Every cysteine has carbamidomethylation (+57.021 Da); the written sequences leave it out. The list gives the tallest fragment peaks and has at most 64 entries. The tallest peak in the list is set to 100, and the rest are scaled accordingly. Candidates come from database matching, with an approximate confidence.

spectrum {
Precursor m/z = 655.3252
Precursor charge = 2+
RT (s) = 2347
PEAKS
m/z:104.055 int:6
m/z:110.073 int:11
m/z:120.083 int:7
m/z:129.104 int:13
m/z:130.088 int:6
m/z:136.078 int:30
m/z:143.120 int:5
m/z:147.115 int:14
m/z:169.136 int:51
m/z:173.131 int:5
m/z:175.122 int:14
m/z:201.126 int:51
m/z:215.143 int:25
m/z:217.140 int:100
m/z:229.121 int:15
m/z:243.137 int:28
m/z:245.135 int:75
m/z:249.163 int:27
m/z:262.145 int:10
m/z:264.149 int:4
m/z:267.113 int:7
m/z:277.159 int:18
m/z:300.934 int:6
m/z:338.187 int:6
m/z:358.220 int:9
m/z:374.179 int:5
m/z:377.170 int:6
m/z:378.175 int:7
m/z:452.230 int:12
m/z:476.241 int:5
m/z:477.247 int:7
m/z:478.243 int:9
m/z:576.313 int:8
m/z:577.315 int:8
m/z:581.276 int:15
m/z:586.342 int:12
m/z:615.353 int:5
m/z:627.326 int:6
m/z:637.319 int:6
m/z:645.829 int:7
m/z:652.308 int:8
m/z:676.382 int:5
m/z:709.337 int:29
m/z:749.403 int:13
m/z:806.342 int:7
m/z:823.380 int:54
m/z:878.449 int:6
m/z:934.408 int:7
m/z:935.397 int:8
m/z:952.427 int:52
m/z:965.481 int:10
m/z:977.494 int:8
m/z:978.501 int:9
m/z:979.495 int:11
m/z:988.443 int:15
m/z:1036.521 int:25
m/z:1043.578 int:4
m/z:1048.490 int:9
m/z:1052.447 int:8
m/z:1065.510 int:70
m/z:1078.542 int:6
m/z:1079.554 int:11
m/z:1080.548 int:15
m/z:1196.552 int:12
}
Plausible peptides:
1) IMLENGAENYR	99%
Mods: none
Formula: C55H88N16O19S
Bonds covered: 10 of 10
Measured neutral mass: 1308.636 Da
Stretches of unproven order: none
Ion assignments:
imm(M)	104.055
imm(Y)	136.078
y1	175.122
int LE-28	215.143
a2	217.140
int LE	243.137
b2	245.135
y2	338.187
b3	358.220
int MLE	374.179
y3	452.230
y4	581.276
y5	652.308
y6	709.337
y7	823.380
y8-18	934.408
y8-17	935.397
y8	952.427
y9-17	1048.490
y9	1065.510
y10	1196.552

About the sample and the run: Recorded for this sample: material: bacterial cells; medium: meat simulation medium; time: exponential growth phase. The protease here was trypsin. How were the spectra acquired? On Q Exactive HF-X, using HCD.